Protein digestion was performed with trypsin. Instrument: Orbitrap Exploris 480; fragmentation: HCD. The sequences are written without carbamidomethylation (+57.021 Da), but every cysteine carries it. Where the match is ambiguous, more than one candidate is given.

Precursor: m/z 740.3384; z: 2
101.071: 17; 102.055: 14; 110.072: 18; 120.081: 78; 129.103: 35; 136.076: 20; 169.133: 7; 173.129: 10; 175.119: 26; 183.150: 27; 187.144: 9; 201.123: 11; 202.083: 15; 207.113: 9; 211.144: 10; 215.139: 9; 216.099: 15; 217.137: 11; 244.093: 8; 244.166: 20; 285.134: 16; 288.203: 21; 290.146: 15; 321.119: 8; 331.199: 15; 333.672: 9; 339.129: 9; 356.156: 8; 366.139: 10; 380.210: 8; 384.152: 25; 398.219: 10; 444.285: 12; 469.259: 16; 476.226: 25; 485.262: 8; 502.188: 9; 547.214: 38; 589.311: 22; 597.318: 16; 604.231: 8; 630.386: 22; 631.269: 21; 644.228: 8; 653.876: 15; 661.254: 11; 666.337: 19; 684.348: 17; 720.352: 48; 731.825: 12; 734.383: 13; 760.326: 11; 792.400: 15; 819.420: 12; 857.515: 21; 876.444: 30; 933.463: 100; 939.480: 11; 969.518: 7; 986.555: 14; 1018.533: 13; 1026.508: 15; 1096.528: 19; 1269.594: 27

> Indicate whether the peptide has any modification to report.
Yes, the peptide is modified: cyclisation to pyroglutamate on the N-terminus.

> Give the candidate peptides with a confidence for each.
(pyro)-QASNYGGVMLWDR
Estimated confidence: secure, 99%

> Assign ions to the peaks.
immonium Q = 101.071, immonium Y = 136.076, y(1) = 175.119, y(2) = 290.146, a(4) = 356.156, b(4)-H2O = 366.139, b(4) = 384.152, y(3) = 476.226, b(5) = 547.214, y(4) = 589.311, b(6) = 604.231, b(7)-NH3 = 644.228, b(7) = 661.254, y(5) = 720.352, parent-NH3^2 = 731.825, b(8) = 760.326, y(6) = 819.420, y(7) = 876.444, y(8) = 933.463, y(9) = 1096.528
Probably mixed in: HFLAQSFNTNEDIAEKLQSPDDERKQIVTVEGGLSVISPK (6+, m/z 740.89): y(2) = 244.166, b(2) = 285.134, y(3) = 331.199, b(3) = 398.219, y(4) = 444.285, b(4) = 469.259, b(5) = 597.318, y(6) = 630.386, b(6) = 684.348, y(9) = 857.515, y(10) = 986.555